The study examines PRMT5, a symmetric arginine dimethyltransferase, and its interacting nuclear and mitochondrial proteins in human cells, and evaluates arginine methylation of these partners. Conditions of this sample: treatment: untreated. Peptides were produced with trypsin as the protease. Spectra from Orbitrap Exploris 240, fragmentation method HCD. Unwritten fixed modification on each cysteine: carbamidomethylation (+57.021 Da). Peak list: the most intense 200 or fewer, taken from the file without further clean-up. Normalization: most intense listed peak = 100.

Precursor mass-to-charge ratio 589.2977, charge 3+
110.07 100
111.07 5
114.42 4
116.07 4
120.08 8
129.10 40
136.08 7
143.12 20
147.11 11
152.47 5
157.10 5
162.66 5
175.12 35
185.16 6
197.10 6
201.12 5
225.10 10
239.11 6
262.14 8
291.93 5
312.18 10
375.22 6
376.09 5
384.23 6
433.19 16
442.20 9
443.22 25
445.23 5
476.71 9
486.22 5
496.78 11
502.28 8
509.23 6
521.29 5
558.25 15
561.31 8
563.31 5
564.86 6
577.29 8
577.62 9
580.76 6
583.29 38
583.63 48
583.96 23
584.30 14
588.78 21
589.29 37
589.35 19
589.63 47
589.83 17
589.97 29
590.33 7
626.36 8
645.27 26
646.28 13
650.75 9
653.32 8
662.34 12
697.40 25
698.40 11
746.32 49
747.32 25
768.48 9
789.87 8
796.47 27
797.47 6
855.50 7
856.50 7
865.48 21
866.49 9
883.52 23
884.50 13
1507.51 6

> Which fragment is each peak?
y1 at 175.12, y2 at 312.18, y3 at 443.22, y4 at 558.25, y5 at 645.27, y6 at 746.32, y7(2+) at 442.20, b4 at 384.23, b6 at 626.36, b7 at 697.40, b8 at 796.47, b11(2+) at 561.31, b13(2+) at 662.34, y7-18(2+) at 433.19, y8-18(2+) at 476.71, y14-17(2+) at 789.87, b9-18 at 865.48, b13-18(2+) at 653.32, a2 at 143.12, p-18(3+) at 583.29, p-17(3+) at 583.63, int. VG-28 at 129.10, int. VG at 157.10, int. SH-28 at 197.10, int. SH at 225.10, int. HT at 239.11, Imm-H at 110.07, Imm-H isotope at 111.07, p-17(3+) isotope at 583.96, p-17(3+) 2nd isotope at 584.30, y5 isotope at 646.28, b7 isotope at 698.40, y6 isotope at 747.32, b8 isotope at 797.47, b9-18 isotope at 866.49

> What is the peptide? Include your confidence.
AVGRLEAVSHTSDMHR
How sure: very strong

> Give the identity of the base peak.
m/z: 110.07 | Ion: Imm-H | Description: the immonium ion of histidine

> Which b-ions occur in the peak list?
b4, b6, b7, b8, b11 and b13.

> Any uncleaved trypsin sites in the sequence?
Missed sites: 1, after R4.

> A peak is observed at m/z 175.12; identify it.
m/z 175.12, ion y1, the last residue (R), charge 1+.